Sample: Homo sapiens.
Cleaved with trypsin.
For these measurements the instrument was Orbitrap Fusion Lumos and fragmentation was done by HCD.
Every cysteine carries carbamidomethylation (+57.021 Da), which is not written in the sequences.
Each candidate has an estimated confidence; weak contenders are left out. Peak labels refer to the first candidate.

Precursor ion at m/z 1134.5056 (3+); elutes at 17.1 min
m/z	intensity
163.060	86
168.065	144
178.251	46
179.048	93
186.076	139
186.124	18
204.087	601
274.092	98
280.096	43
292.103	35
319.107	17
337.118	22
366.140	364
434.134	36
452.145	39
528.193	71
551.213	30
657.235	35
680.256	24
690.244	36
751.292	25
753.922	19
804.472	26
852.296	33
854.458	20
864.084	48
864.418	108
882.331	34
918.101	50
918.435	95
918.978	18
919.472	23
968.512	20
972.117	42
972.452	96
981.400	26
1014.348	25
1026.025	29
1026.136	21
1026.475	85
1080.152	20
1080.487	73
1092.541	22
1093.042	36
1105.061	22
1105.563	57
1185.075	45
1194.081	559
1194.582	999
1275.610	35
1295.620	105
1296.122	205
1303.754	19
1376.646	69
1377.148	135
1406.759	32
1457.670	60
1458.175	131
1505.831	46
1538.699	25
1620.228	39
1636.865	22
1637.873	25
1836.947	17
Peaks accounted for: nothing assigned
Top candidate: unidentified
Measured neutral mass: 3400.495 Da